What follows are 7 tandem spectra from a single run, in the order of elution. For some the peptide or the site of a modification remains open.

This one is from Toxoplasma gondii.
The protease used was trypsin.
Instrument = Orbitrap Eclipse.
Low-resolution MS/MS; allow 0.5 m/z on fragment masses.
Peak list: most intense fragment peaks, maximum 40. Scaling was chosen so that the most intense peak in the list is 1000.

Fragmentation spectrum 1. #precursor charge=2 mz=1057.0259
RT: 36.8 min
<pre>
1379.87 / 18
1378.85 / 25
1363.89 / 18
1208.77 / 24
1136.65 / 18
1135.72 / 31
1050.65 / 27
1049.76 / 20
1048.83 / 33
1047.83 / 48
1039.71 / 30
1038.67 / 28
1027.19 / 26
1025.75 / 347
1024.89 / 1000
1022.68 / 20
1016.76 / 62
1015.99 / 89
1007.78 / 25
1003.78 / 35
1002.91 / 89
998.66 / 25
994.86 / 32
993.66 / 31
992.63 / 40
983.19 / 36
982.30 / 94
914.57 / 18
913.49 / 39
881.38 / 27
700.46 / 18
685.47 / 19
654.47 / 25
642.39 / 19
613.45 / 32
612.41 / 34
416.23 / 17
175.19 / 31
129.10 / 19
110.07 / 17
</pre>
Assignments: y1 at 175.19, b4 at 416.23, b6 at 685.47, b8 at 913.49, b9 at 1050.65, b11++ at 654.47, a9 at 1022.68, a10 at 1208.77, a12 at 1378.85, imm. H at 110.07, b8 M+1 at 914.57
Ranking:
1) TGEQIRVEHWAVAM[+15.9949]QQGR selected as M+1: strong, 85%
Intensity explained: 10% | Cleavages seen: 6 of 17 | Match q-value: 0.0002 | Taxon: Toxoplasma gondii | Neutral mass: 2112.037 Da (M+1 peak)

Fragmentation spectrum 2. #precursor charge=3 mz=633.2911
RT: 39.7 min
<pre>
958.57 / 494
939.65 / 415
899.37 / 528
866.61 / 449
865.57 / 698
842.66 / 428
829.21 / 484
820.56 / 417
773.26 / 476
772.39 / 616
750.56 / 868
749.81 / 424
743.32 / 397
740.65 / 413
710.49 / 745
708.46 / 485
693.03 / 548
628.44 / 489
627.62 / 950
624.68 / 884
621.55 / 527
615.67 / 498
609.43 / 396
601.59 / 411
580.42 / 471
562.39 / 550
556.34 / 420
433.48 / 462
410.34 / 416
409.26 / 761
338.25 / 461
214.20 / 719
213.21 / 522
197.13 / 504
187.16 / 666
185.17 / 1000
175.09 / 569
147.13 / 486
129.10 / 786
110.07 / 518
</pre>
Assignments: y1 at 175.09, y3 at 409.26, y4 at 556.34, y7 at 865.57, y11++ at 693.03, y12++ at 749.81, y14++ at 829.21, a2 at 214.20, precursor-H2O+++ at 627.62, imm. H at 110.07, y7 M+1 at 866.61
Ranking:
1) QISANEDQFN[+0.9840]GHFPHR: strong, 95%
Intensity explained: 29% | Cleavages seen: 7 of 15 | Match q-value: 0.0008 | Taxon: Toxoplasma gondii | Neutral mass: 1896.851 Da

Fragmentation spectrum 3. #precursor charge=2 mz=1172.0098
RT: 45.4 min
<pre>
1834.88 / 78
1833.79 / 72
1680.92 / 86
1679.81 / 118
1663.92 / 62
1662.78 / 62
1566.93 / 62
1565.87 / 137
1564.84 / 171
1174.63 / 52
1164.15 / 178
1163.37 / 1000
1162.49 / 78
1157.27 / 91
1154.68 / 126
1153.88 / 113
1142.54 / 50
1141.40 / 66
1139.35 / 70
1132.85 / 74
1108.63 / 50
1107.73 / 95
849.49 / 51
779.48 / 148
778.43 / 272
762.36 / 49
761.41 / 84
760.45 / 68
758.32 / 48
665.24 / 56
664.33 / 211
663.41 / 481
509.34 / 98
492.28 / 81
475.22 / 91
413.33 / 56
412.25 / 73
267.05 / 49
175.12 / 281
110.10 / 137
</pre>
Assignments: y1 at 175.12, y9 at 849.49, y17 at 1833.79, b4 at 509.34, b4-NH3 at 492.28, y7 or b6 at 663.41, b7-NH3 or y8-NH3 at 761.41, y8 or b7 at 778.43, y20++ or y11 at 1107.73, y14 or b13 at 1564.84, y15 or b14 at 1679.81, precursor-H2O++ at 1162.49, imm. H at 110.10, y17 M+1 at 1834.88
Ranking:
1) QSHRPGDFFYEEADGAASSDR selected as M+1: strong, 90%
Intensity explained: 40% | Cleavages seen: 3 of 20 | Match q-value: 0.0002 | Taxon: Toxoplasma gondii | Neutral mass: 2342.005 Da (M+1 peak)

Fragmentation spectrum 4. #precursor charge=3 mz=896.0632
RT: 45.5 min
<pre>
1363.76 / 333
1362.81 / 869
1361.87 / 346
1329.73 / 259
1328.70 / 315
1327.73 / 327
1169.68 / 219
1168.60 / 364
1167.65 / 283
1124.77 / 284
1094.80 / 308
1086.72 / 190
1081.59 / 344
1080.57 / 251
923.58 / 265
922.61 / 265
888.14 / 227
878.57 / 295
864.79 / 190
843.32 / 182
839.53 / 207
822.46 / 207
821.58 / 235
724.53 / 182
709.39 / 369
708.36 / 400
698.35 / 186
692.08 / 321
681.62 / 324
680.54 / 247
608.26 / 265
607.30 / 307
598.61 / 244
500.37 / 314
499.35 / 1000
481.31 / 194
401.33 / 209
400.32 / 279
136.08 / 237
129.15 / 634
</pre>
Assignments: y5 at 607.30, y6 at 708.36, y8 at 922.61, y10 at 1080.57, y11 at 1167.65, y12 at 1327.73, y19++ at 1094.80, b4 at 400.32, b5 at 499.35, b7 at 724.53, b8 at 839.53, b12++ at 680.54, y1-H2O at 129.15, b5-H2O at 481.31, a11 at 1168.60, y7 or b8-H2O at 821.58, imm. Y at 136.08, b5 M+1 at 500.37, y12 M+1 at 1328.70
Ranking:
1) DGVKVPQDNN[+0.9840]QYC[+57.0215]SGTTLTGC[+57.0215]NEK: very weak, 35%
2) DGVKVPQDNNQYC[+57.0215]SGTTLTGC[+57.0215]N[+0.9840]EK: very weak, 25%
3) DGVKVPQDN[+0.9840]NQYC[+57.0215]SGTTLTGC[+57.0215]NEK: very weak, 25%
4) DGVKVPQDNNQ[+0.9840]YC[+57.0215]SGTTLTGC[+57.0215]NEK: very weak, 10%
Neutral mass: 2685.168 Da

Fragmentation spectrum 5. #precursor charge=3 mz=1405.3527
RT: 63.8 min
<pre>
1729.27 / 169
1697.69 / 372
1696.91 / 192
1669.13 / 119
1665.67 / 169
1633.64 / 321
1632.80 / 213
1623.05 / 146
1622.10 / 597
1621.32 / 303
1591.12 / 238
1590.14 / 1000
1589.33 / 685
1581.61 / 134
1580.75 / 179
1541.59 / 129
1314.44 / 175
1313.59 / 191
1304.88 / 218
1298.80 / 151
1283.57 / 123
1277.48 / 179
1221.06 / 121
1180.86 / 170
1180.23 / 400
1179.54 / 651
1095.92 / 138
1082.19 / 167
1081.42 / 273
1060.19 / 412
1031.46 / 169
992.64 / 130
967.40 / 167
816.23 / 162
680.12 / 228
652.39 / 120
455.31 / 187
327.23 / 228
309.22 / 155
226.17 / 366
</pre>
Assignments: y8 at 992.64, y11++ at 680.12, y15++ at 816.23, y18++ at 967.40, y19++ at 1031.46, y20++ at 1095.92, y22++ at 1179.54, y30++ at 1621.32, y30+++ at 1081.42, y33++ at 1729.27
Ranking:
1) TSLPQTQGASPPTQQGQM[+15.9949]PAQQSSQ[+0.9840]GGSAPLRPSWTFAQR selected as M+2: very weak, 25%
2) TSLPQTQGASPPTQQGQM[+15.9949]PAQQSSQGGSAPLRPSWTFAQR selected as M+3: very weak, 15%
3) TSLPQTQGASPPTQQGQM[+15.9949]PAQQ[+0.9840]SSQGGSAPLRPSWTFAQR selected as M+2: very weak, 10%
Neutral mass: 4213.036 Da (M+2 peak)

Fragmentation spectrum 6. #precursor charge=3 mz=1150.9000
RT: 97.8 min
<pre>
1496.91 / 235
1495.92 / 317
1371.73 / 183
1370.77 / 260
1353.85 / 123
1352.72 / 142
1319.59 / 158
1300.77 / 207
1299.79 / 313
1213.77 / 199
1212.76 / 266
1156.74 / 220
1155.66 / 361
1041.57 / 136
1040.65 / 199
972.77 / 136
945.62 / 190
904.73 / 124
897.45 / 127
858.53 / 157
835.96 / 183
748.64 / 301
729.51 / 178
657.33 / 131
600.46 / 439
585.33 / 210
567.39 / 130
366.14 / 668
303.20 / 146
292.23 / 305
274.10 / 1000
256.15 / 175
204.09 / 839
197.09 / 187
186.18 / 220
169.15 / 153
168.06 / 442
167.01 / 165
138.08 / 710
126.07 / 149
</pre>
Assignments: y3 at 303.20, y6 at 600.46, y7 at 729.51, y8 at 858.53, y9 at 945.62, y11 at 1155.66, y12 at 1212.76, y13 at 1299.79, y15 at 1495.92, y15++ at 748.64, b13 at 1370.77, y21++ or y10-H2O at 1040.65, y11 M+1 at 1156.74, y12 M+1 at 1213.77, y13 M+1 at 1300.77, b13 M+1 at 1371.73, y15 M+1 at 1496.91
Ranking:
1) WLGVDPQEGSDSVPASLTDPVSGPLSEEPSIAGR selected as M+1: strong, 90%
Intensity explained: 39% | Cleavages seen: 10 of 33 | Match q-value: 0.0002 | Taxon: Toxoplasma gondii | Neutral mass: 3449.678 Da (M+1 peak)

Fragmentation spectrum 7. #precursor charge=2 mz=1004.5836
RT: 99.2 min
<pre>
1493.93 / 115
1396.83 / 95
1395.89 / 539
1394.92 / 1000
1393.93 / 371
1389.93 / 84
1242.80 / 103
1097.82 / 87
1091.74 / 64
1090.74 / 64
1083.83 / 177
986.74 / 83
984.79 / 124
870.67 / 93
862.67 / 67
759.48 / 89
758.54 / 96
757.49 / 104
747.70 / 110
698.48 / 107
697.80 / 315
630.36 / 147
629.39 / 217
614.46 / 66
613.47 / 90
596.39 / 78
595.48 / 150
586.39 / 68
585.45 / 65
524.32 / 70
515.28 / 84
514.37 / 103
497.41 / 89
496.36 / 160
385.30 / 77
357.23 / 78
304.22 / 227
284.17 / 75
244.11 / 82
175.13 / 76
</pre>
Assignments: y1 at 175.13, y2 at 304.22, y5 at 629.39, y6 at 757.49, y7 at 870.67, y12 at 1393.93, y12++ at 697.80, b3 at 284.17, b4 at 385.30, b5 at 514.37, b6 at 613.47, b5-H2O at 496.36, b6-H2O at 595.48, a4 at 357.23, a6 at 585.45
Ranking:
1) GLLTEVPAELLLKPLDER selected as M+2: very strong, 99%
Intensity explained: 37% | Cleavages seen: 9 of 17 | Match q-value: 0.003 | Taxon: Toxoplasma gondii | Neutral mass: 2007.153 Da (M+2 peak)